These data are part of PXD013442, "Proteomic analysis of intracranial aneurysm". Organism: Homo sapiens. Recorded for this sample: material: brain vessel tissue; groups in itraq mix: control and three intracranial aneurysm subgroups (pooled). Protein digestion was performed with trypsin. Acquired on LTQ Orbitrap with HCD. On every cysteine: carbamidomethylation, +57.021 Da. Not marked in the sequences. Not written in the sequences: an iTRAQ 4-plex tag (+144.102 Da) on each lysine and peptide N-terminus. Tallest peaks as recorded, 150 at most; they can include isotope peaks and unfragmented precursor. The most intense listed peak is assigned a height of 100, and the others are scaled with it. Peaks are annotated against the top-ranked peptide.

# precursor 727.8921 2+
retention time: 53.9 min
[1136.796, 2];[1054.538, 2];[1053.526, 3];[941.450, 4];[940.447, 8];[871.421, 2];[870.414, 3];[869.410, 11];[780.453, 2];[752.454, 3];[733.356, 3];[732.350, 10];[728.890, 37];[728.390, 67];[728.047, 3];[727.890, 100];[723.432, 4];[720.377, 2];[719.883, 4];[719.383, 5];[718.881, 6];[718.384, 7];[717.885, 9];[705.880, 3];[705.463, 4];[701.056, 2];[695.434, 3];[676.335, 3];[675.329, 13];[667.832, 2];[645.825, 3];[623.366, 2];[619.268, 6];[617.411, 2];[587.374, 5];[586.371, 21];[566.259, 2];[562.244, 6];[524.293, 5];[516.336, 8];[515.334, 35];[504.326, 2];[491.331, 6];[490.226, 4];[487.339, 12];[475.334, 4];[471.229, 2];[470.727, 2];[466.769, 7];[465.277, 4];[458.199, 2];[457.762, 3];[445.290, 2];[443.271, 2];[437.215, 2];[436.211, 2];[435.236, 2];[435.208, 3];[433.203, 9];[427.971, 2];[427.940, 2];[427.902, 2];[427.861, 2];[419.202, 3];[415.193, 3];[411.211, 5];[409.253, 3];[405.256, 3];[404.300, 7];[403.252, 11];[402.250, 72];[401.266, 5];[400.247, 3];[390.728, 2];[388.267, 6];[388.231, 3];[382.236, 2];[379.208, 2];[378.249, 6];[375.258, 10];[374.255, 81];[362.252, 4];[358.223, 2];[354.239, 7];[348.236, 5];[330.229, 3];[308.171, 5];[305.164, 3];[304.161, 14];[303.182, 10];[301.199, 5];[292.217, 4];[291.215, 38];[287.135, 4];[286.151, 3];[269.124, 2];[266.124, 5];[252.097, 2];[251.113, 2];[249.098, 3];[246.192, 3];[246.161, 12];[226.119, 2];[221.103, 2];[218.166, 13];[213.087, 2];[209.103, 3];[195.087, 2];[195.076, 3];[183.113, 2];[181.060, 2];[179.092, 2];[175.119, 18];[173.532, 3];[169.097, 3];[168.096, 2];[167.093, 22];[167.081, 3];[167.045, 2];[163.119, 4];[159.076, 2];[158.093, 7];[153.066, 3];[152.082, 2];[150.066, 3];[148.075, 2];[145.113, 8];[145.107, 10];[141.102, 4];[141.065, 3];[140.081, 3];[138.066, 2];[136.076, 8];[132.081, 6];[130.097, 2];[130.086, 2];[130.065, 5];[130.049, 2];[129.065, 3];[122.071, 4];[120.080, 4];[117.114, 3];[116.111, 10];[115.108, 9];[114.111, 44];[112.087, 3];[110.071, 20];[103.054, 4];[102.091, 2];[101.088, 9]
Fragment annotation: y1 +R at 175.12, y3 +NV at 388.23, y6 +ADT at 675.33, y7 +G at 732.35, y8 +H at 869.41, y8^2 at 435.21, b4 at 586.37, b5 +H at 723.43, b6 +G at 780.45, b6^2 at 390.73, y1-NH3 at 158.09, a5 at 695.43, a6 at 752.45, immonium H at 110.07, immonium R-NH3 at 112.09, reporter at 114.11, reporter at 115.11, reporter at 116.11, reporter at 117.11, b4 13C at 587.37, y6 13C at 676.34, y7 13C at 733.36, y8 13C at 870.41, y8 13C2 at 871.42
Proposed peptides: {"LLQSHGADTNVR": "probable"}
Mods: only the fixed ones; Molecular formula: C58[13C]3H103N20[15N]O20; Precursor mass error: -4.3 ppm; Share of listed intensity explained: 18%; Backbone bonds with an ion: 5 of 11; From protein: Ankyrin repeat domain-containing protein 2 (ANKRD2, Q9GZV1); Species: Homo sapiens